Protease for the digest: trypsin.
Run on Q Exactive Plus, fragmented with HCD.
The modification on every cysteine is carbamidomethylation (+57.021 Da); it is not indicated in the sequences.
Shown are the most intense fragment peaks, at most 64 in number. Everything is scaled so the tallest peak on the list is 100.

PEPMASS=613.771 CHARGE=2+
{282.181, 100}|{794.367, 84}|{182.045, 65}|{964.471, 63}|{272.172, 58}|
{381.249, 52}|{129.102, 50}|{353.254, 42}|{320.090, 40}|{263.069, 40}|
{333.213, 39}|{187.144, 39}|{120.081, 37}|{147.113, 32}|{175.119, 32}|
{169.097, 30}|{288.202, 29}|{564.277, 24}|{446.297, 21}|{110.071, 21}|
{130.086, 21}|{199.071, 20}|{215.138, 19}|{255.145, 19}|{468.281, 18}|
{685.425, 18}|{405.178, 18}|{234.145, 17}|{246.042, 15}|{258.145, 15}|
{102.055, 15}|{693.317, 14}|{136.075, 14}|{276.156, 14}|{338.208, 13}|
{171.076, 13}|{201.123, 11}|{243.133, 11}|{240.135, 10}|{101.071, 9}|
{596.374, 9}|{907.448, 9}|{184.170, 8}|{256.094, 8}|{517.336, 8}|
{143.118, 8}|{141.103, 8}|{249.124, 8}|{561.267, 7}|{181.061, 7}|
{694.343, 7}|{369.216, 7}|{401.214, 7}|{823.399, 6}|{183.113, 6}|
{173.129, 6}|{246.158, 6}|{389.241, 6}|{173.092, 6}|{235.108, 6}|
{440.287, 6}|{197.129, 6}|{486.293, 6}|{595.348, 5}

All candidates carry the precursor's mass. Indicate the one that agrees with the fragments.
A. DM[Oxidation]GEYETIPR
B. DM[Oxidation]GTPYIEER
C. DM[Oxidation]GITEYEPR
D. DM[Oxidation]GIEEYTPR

Best fit: C

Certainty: high, 99%
Fragment matches: y6+ at 794.367 | y8+ at 964.471 | y2+ at 272.172 | b3+ at 320.090 | b2+ at 263.069 | y1+ at 175.119 | y4+ at 564.277 | b2-CH4SO+ at 199.071 | y2-NH3+ at 255.145 | imm(E) at 102.055 | y5+ at 693.317 | imm(Y) at 136.075 | y7+ at 907.448 | b3-CH4SO+ at 256.094 | y3+ at 401.214